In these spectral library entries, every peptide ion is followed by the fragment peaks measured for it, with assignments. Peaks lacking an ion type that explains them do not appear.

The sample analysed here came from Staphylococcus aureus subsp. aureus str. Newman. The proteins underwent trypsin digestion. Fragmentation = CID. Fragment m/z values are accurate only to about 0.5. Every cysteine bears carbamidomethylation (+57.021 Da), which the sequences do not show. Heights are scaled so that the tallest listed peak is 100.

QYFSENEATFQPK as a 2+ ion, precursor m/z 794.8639
244.21 3 y2
355.17 3 y3-NH3
372.14 3 y3
439.23 3 b3
509.26 1 b4-NH3
519.38 6 y4
620.28 11 y5
621.35 3 y5 iso1
637.36 2 b5-H2O
649.58 3 y11^2+
691.42 8 y6
692.39 3 y6 iso1
786.13 100 p-H2O^2+
820.44 3 y7
821.42 2 y7 iso1
881.32 6 b7-NH3
882.36 3 b7-NH3 iso1
934.55 11 y8
935.50 4 y8 iso1
969.52 2 b8
1063.56 2 y9
1150.57 9 y10
1151.49 5 y10 iso1
1200.61 2 b10-NH3
1297.68 9 y11
1298.61 5 y11 iso1
1327.59 3 b11-H2O
1345.54 3 b11
1346.63 3 b11 iso1
Estimated confidence: 90%

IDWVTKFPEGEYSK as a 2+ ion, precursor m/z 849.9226
397.30 8 y3
415.24 15 b3
486.37 7 a4
514.31 9 b4
515.33 3 b4 iso1
583.33 11 y5
597.33 6 b5-H2O
615.27 8 b5
736.10 100 y12^2+
743.48 6 b6
791.51 4 y7-H2O
793.59 15 y13^2+
809.40 73 y7
810.45 20 y7 iso1
840.88 17 p-H2O^2+
872.54 12 b7-H2O
890.52 30 b7
891.64 11 b7 iso1
938.37 7 y8-H2O
956.47 72 y8
957.47 30 y8 iso1
1084.57 30 y9
1085.62 9 y9 iso1
1116.63 7 b9
1167.63 4 y10-H2O
1185.63 56 y10
1186.57 24 y10 iso1
1284.71 10 y11
1465.76 5 b12
1466.81 4 b12 iso1
1552.81 4 b13
Estimated confidence: 99%

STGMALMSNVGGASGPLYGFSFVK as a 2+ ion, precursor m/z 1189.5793
480.30 6 y4
684.47 25 y6
685.55 10 y6 iso1
847.49 16 y7
848.53 7 y7 iso1
974.39 12 b10-H2O
975.48 16 b10-NH3
992.51 28 b10
993.59 8 b10 iso1
1049.61 6 b11
1057.55 23 y9
1058.56 12 y9 iso1
1089.66 5 b12-NH3
1095.69 6 y22^2+
1114.75 52 y10
1115.73 22 y10 iso1
1160.68 18 b13-NH3
1177.66 9 b13
1201.71 34 y11
1202.72 23 y11 iso1
1246.62 7 b14-H2O
1247.73 8 b14-NH3
1264.54 14 b14
1272.93 27 y12
1303.78 6 b15-H2O
1304.76 7 b15-NH3
1321.58 10 b15
1329.78 30 y13
1330.78 16 y13 iso1
1386.80 100 y14
1387.79 67 y14 iso1
1485.94 19 y15
1486.97 16 y15 iso1
1599.90 14 y16
1600.89 11 y16 iso1
1676.85 6 b18-H2O
1686.89 38 y17
1687.88 34 y17 iso1
1694.78 16 b18
1817.91 16 y18
1819.10 16 y18 iso1
1898.87 9 b20
Estimated confidence: 99%

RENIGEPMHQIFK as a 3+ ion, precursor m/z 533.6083
400.31 9 b3
407.33 6 y3
450.90 100 y7^2+
513.26 19 b4
515.49 12 y8^2+
570.40 14 b5
596.91 27 b10^2+
644.56 9 b11-H2O^2+
653.49 42 b11^2+
672.42 24 y5
673.52 7 y5 iso1
699.36 72 b6
700.40 15 b6 iso1
726.86 22 b12^2+
900.57 21 y7
901.48 6 y7 iso1
927.57 6 b8
Estimated confidence: 99%